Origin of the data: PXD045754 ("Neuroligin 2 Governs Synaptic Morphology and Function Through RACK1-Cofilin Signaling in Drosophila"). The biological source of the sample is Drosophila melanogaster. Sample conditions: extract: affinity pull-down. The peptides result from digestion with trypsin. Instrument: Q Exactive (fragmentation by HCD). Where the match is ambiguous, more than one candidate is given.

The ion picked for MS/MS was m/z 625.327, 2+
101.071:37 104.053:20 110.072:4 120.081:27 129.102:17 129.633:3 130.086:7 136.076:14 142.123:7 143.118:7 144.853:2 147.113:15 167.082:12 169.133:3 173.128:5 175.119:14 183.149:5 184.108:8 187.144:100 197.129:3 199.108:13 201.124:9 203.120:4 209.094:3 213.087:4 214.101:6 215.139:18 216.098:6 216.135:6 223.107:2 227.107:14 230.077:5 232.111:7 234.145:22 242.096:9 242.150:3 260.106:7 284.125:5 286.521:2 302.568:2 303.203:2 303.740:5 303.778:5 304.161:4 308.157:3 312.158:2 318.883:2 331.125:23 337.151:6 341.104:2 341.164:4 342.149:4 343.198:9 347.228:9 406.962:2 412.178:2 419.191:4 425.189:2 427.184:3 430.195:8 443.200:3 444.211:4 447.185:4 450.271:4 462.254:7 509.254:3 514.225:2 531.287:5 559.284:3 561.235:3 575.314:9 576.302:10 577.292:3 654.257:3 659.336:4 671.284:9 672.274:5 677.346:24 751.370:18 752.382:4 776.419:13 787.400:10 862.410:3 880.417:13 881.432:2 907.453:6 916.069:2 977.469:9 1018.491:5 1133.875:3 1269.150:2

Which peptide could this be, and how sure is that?
  TIQMVTNDLSK (high, 99%)

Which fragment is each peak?
147.11 → y1
234.15 → y2
347.23 → y3
462.25 → y4
576.30 → y5
677.35 → y6
776.42 → y7
907.45 → y8
215.14 → b2
343.20 → b3
129.10 → y1-H2O
130.09 → y1-NH3
216.14 → y2-H2O
659.34 → y6-H2O
1018.49 → y9-NH3
509.25 → y9-H2O^2
197.13 → b2-H2O
187.14 → a2
331.13 → internal TND
430.20 → internal VTND
444.21 → internal TNDL
101.07 → imm. Q
104.05 → imm. M

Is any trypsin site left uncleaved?
Missed sites: 0.

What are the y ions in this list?
y1, y2, y3, y4, y5, y6, y7 and y8.